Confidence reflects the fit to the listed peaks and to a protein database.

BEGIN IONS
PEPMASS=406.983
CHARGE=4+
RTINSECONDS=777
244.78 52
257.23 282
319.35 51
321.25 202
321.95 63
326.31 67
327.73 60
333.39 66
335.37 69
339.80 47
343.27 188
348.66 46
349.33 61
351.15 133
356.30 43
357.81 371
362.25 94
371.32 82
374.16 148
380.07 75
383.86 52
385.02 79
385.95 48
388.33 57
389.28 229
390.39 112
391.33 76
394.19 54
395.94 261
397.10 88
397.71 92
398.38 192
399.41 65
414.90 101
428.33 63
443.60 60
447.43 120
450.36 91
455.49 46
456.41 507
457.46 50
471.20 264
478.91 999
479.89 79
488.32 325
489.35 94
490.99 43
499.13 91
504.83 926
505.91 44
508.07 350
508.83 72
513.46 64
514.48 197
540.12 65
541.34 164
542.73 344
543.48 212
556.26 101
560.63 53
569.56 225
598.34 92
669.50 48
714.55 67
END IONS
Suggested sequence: LTRGLGAGANPEVGK[+57.0215]K, 65%; else LTRGLGAGANPEVGKK[+57.0215], 5%
Too few site-determining ions to place the modification firmly.
Neutral mass: 1623.903 Da
Peaks accounted for for the leading candidate:
343.27 → a3 or y10(3+)
357.81 → y6(2+)
371.32 → b3
389.28 → y3
414.90 → y7(2+)
428.33 → b4
447.43 → b10-H2O(2+)
450.36 → y8(2+)
456.41 → b10(2+)
471.20 → y14(3+) or y4-NH3
478.91 → y9(2+)
488.32 → y4
489.35 → y4+i
504.83 → b11(2+) or y15(3+)
514.48 → y10(2+)
541.34 → b5
542.73 → y11(2+)
569.56 → b12(2+)
598.34 → b6
669.50 → b7
714.55 → y6

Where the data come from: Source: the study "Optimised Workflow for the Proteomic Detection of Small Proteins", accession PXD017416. This sample is of Bacillus subtilis subsp. subtilis str. 168 origin. Recorded for this sample: strain: 168 trp+; material: cells (intracellular proteins); extract: Lys-C digest; method: LTQ Orbitrap Elite, CID. Precursors were fragmented using CID. Fragment m/z values are accurate only to about 0.5.